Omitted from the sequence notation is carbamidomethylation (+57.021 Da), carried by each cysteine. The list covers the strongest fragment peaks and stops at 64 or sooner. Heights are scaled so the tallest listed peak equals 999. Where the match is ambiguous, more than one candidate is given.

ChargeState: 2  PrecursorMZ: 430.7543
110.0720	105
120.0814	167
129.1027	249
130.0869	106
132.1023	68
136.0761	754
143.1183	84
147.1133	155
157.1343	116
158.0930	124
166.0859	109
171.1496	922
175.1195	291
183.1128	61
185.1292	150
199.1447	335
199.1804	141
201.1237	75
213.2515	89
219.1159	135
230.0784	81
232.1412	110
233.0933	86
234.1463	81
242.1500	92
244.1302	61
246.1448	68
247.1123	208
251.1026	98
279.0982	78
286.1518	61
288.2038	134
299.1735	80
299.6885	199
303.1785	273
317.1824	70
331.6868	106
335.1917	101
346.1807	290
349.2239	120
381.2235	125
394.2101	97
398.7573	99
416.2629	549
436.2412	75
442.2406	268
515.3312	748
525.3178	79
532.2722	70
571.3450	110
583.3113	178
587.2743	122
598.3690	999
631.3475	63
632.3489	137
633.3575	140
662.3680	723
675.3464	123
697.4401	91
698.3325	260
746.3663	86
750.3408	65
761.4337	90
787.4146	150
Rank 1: VVM(ox)VLAGR [almost certain]
PTMs: oxidation on M3
Calculated mass: 859.4950 Da
Error: -1.1 ppm
Bond coverage: 7 of 7
Precursor neutral mass: 859.494 Da
Peaks accounted for:
- 175.1195: y1 +R
- 232.1412: y2 +G
- 303.1785: y3 +A
- 416.2629: y4 +L
- 515.3312: y5 +V
- 662.3680: y6 +M(ox)
- 331.6868: y6 2+
- 761.4337: y7 +V
- 381.2235: y7 2+
- 199.1447: b2 +VV
- 346.1807: b3 +M(ox)
- 158.0930: y1-NH3
- 286.1518: y3-NH3
- 598.3690: y6-CH4SO
- 299.6885: y6-CH4SO 2+
- 697.4401: y7-CH4SO
- 349.2239: y7-CH4SO 2+
- 171.1496: a2
- 398.7573: precursor-CH4SO 2+
- 242.1500: internal LAG

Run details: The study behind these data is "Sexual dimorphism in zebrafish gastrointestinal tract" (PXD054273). Origin (species): Danio rerio. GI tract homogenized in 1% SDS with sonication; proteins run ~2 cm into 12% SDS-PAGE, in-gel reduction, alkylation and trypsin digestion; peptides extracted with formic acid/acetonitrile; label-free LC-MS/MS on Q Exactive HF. Sample conditions: material: gastrointestinal tract. The protease here was trypsin. The instrument was Q Exactive HF, and the fragmentation method was HCD.